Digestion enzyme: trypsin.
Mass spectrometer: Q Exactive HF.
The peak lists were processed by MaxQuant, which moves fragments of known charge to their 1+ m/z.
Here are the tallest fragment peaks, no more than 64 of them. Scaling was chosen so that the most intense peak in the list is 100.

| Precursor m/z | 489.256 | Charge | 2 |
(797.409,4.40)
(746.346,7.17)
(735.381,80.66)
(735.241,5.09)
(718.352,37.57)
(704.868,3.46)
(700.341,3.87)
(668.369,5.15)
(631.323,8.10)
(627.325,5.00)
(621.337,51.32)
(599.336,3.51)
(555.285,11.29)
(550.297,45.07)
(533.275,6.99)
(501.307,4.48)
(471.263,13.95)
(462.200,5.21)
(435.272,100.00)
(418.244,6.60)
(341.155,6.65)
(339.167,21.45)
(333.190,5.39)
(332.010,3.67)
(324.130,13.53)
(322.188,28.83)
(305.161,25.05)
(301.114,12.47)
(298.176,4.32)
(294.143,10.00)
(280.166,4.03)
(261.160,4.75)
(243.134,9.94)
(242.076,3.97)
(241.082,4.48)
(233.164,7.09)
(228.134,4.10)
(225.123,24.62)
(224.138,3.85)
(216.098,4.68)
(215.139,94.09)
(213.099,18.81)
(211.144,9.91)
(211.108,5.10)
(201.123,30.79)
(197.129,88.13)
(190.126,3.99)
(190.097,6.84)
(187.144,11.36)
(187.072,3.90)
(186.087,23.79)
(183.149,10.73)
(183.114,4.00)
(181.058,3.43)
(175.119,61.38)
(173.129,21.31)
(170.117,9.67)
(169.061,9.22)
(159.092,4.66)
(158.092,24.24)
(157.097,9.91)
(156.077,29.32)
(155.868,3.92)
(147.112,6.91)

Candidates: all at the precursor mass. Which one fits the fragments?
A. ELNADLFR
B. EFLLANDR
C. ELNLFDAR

A fits best. b and y ions matched: 7 for A, 1 for B and 4 for C.

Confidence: very strong
Fragment assignments:
435.272 y3+
215.139 a2+
735.381 y6+
175.119 y1+
621.337 y5+
550.297 y4+
718.352 y6-NH3+
322.188 y2+
305.161 y2-NH3+
225.123 b2-H2O+
158.092 y1-NH3+
186.087 internal-NA
339.167 b3-H2O+
301.114 internal-NAD
243.134 b2+
233.164 internal-LF-CO
533.275 y4-NH3+
418.244 y3-NH3+
261.160 internal-LF
228.134 internal-LN
187.072 internal-AD